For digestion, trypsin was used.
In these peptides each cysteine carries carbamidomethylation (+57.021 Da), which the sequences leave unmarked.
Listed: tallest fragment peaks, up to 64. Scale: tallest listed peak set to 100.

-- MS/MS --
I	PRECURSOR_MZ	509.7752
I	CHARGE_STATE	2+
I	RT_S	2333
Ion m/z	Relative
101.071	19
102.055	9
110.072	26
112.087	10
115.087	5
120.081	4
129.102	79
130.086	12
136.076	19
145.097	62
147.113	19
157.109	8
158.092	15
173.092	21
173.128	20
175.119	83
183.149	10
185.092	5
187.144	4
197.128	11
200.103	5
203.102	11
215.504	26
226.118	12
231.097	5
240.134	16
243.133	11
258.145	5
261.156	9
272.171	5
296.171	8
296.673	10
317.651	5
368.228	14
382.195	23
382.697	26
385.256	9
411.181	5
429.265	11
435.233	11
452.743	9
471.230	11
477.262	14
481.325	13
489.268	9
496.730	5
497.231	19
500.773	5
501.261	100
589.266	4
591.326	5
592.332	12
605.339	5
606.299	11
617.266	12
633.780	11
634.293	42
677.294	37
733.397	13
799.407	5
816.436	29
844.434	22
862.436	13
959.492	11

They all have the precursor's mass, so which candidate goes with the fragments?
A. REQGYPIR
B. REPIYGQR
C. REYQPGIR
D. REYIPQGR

Answer: A (REQGYPIR). Matched ions (b and y): 9 for A, 4 for B, 4 for C and 4 for D.

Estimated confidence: 99%
Matched peaks:
imm Q 101.071
imm E 102.055
imm R-NH3 112.087
imm Y 136.076
y1-H2O 157.109
y1-NH3 158.092
y1 175.119
b5 2+ 317.651
y3-NH3 368.228
y3 385.256
b4 471.230
parent-H2O 2+ 500.773
parent-NH3 2+ 501.261
y5 605.339
a5 606.299
b5-NH3 617.266
b5 634.293
y6 733.397
a7 816.436
b7 844.434
y7 862.436